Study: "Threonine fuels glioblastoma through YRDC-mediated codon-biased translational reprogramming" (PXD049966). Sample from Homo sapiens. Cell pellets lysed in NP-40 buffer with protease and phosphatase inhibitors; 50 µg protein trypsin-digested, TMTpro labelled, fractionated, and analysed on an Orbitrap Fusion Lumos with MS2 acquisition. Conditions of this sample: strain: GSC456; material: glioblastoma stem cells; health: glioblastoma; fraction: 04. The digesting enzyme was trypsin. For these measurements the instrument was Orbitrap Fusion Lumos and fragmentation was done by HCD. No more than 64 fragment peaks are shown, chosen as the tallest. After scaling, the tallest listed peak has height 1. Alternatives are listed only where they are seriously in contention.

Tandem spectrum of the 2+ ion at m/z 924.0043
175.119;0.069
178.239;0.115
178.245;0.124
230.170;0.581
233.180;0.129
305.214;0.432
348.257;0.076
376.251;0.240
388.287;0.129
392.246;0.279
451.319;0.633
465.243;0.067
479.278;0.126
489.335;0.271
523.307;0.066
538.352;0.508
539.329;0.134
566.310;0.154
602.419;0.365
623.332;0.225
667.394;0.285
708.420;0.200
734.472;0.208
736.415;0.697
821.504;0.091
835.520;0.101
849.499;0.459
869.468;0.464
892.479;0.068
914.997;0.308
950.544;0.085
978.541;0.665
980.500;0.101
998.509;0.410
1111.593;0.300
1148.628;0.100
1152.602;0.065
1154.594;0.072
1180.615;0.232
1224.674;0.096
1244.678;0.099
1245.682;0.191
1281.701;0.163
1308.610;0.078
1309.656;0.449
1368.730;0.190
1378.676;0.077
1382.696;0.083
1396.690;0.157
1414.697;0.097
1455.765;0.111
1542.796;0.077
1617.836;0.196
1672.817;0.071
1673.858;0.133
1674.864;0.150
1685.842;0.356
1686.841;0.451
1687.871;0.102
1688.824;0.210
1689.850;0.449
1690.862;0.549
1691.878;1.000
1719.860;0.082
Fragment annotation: 451.319 is y1 +K[+304.2071], 538.352 is y2 +S, 667.394 is y3 +E, 869.468 is y4 +W[+15.9949], 998.509 is y5 +E, 1111.593 is y6 +L, 1224.674 is y7 +L, 1281.701 is y8 +G, 1368.730 is y9 +S, 1455.765 is y10 +S, 392.246 is b1 +[+304.2071]-S, 479.278 is b2 +S, 566.310 is b3 +S, 623.332 is b4 +G, 736.415 is b5 +L, 849.499 is b6 +L, 978.541 is b7 +E, 1180.615 is b8 +W[+15.9949], 1309.656 is b9 +E, 1396.690 is b10 +S, 980.500 is y5-H2O, 1378.676 is b10-H2O, 708.420 is a5, 821.504 is a6, 950.544 is a7, 914.997 is prec-H2O++, 305.214 is whole tag
First choice: [+304.2071]-SSSGLLEW[+15.9949]ESK[+304.2071] (fairly confident, 90%)
Theoretical neutral mass: 1845.9969 Da; Bond coverage: 10 of 10; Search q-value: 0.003; Species: Homo sapiens; Order taken from the database: none